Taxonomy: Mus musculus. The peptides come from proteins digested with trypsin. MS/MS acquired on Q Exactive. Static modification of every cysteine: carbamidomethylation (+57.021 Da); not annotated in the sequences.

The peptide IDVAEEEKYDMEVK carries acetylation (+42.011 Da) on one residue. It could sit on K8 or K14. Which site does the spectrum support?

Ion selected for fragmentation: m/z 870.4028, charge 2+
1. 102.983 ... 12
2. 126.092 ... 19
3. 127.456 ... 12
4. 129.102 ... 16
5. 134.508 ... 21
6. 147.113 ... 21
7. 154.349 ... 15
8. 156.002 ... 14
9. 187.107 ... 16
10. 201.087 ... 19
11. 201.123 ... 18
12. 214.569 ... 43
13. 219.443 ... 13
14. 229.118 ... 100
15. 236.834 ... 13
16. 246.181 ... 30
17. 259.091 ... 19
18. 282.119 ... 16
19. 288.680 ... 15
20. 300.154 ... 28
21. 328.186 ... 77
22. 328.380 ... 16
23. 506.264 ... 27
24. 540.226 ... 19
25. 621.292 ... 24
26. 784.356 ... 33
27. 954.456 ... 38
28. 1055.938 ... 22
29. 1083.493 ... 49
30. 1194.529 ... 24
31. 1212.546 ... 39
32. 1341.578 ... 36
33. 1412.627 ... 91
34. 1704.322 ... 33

It is on K8, making the peptide IDVAEEEK(ac)YDMEVK. Checked against y2 at 246.181, y4 at 506.264 and y6 at 784.356: K8 fits, no fit for K14.

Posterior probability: 0.99
Fragment annotation:
126.09 → Imm-K(ac)-NH3
129.10 → y1-H2O
147.11 → y1
201.09 → internal AE
201.12 → a2
229.12 → b2
246.18 → y2
259.09 → internal EE
300.15 → internal EK(ac)
328.19 → b3
506.26 → y4
621.29 → y5
784.36 → y6
954.46 → y7
1083.49 → y8
1194.53 → y9-H2O
1212.55 → y9
1341.58 → y10
1412.63 → y11